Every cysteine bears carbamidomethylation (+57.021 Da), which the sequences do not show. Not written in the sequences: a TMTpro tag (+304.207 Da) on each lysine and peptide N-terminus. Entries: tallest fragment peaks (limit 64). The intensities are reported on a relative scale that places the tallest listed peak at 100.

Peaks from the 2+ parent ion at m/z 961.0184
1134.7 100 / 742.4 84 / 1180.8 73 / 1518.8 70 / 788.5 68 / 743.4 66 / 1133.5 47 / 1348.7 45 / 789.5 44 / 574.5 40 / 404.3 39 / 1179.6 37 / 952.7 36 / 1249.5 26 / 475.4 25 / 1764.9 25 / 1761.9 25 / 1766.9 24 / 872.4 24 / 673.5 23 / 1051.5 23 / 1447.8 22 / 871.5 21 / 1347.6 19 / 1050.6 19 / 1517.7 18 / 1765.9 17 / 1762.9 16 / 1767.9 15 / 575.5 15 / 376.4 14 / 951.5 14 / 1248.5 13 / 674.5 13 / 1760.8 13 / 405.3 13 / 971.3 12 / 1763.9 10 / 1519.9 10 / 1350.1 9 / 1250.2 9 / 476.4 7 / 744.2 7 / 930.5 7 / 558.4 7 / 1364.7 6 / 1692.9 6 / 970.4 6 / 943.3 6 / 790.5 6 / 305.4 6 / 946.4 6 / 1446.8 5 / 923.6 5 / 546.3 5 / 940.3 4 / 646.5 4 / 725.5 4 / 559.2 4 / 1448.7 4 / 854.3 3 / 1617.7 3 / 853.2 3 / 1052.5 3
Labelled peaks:
y(5)	558.4
y(7)	742.4
y(8)	871.5
y(9)	970.4
y(10)	1133.5
y(11)	1248.5
y(12)	1347.6
y(13)	1446.8
y(14)	1517.7
b(1)	404.3
b(2)	475.4
b(3)	574.5
b(4)	673.5
b(5)	788.5
b(6)	951.5
b(7)	1050.6
b(8)	1179.6
y(7)-NH3	725.5
y(8)-NH3	854.3
a(1)	376.4
a(3)	546.3
a(6)	923.6
b(1) 13C	405.3
b(2) 13C	476.4
b(3) 13C	575.5
b(5) 13C	789.5
Assignment: VAVVDYVEPSPQGTR (confidence 0.99)
PTMs: only the fixed ones
Formula: C79[13C]7H138N20[15N]2O27
Matched intensity: 44%
Cleavages seen: 9 of 14
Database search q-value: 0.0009
Source protein: Thioredoxin reductase 2, mitochondrial (TXNRD2, Q9NNW7)
Location: 65-79
Protein's organism: Homo sapiens
Neutral mass: 1920.022 Da

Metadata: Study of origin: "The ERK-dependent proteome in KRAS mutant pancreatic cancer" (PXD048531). Sample organism: Homo sapiens. Enzyme: trypsin. Run on Orbitrap Fusion Lumos, fragmented with CID. Fragment m/z values are accurate only to about 0.5.